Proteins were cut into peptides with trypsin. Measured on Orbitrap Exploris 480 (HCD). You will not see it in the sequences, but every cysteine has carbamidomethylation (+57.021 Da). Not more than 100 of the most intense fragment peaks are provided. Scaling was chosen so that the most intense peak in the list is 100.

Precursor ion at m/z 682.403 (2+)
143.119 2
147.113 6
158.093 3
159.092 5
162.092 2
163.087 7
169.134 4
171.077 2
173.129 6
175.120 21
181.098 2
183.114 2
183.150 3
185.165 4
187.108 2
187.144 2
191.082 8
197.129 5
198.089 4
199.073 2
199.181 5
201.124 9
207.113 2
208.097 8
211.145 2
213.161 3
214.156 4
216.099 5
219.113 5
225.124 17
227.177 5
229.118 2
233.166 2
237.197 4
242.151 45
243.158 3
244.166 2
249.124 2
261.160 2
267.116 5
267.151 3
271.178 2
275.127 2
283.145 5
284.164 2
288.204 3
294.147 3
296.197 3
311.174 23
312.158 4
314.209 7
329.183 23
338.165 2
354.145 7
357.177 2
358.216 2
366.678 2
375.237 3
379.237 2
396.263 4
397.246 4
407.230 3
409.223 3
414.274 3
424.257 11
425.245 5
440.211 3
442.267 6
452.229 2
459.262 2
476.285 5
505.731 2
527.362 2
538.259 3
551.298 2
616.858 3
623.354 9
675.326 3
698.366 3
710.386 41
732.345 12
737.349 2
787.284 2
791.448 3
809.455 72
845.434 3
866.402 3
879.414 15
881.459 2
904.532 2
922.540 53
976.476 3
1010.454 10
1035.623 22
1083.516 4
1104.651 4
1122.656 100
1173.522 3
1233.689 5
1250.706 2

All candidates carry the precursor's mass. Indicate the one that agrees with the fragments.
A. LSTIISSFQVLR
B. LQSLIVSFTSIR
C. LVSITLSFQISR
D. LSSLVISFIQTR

B.

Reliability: firm
Identified fragments: 158.09 [y1-NH3], 173.13 [int SL-CO], 175.12 [y1], 183.11 [int SL-H2O], 185.17 [int IV-CO], 187.11 [int VS], 198.09 [int QS-H2O], 199.18 [int LI-CO], 201.12 [int SL], 213.16 [int IV], 214.16 [a2], 216.10 [int QS], 225.12 [b2-NH3], 227.18 [int LI], 242.15 [b2], 249.12 [int FT], 271.18 [y2-NH3], 288.20 [y2], 296.20 [int SLI-H2O], 311.17 [b3-H2O], 312.16 [b3-NH3], 314.21 [int SLI], 329.18 [b3], 375.24 [y3], 414.27 [a4], 424.26 [b4-H2O], 425.25 [b4-NH3], 442.27 [b4], 459.26 [y4-NH3], 476.29 [y4], 616.86 [y11-H2O²⁺], 623.35 [y5], 710.39 [y6], 791.45 [y7-H2O], 809.46 [y7], 904.53 [y8-H2O], 922.54 [y8], 1035.62 [y9], 1104.65 [y10-H2O], 1122.66 [y10], 1233.69 [y11-NH3], 1250.71 [y11]